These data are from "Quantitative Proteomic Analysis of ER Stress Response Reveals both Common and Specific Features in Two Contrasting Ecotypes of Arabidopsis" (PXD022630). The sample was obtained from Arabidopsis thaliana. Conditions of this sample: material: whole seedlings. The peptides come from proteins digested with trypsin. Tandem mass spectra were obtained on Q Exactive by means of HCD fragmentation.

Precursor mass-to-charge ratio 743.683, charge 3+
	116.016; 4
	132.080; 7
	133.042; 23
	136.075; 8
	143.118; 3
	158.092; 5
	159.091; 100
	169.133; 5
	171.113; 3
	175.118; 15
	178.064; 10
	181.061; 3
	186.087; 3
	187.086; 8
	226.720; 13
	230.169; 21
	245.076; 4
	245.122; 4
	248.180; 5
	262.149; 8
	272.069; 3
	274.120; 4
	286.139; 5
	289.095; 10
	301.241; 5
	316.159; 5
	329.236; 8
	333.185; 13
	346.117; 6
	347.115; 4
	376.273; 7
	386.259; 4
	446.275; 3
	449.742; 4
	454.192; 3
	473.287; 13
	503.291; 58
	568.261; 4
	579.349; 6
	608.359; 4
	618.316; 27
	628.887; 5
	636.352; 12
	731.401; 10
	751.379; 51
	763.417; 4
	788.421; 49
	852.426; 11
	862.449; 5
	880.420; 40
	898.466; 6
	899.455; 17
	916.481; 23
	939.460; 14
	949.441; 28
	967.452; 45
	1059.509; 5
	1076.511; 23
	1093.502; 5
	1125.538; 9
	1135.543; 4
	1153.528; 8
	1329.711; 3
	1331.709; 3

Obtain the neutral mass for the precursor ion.
The calculation (m/z − 1.00728) × 3 returns 2228.027 Da.

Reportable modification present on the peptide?
Yes. To report: a TMT 6/10/11-plex tag on the N-terminus and carbamidomethylation on C9.

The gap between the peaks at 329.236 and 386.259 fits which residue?
The spacing of 57.023 matches glycine (G), whose residue mass is 57.021.

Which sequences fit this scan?
(+229.16)-VGSYDESWC(+57.02)QGLDGLASR
Est. probability: 99%

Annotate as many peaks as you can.
y1 = 175.118 | y2 = 262.149 | y3 = 333.185 | y5 = 503.291 | y6 = 618.316 | y7 = 731.401 | y8 = 788.421 | y9 = 916.481 | y10 = 1076.511 | b1 = 329.236 | b2 = 386.259 | b3 = 473.287 | b4 = 636.352 | b5 = 751.379 | b6 = 880.420 | b7 = 967.452 | b8 = 1153.528 | y1-NH3 = 158.092 | y2-NH3 = 245.122 | y3-NH3 = 316.159 | y9-H2O = 898.466 | y9-NH3 = 899.455 | y9-H2O++ = 449.742 | b7-H2O = 949.441 | a1 = 301.241 | a4 = 608.359 | a6 = 852.426 | a7 = 939.460 | a8 = 1125.538 | int. GL-CO = 143.118 | int. GL = 171.113 | int. QG = 186.087 | int. DE = 245.076 | int. SW = 274.120 | int. GLD = 286.139 | int. C(+57.02)Q = 289.095 | int. C(+57.02)QG = 346.117 | int. WC(+57.02) = 347.115 | imm. C(cam) = 133.042 | imm. Y = 136.075 | imm. W = 159.091 | intact tag = 230.169

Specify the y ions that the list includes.
y1, y2, y3, y5, y6, y7, y8, y9 and y10.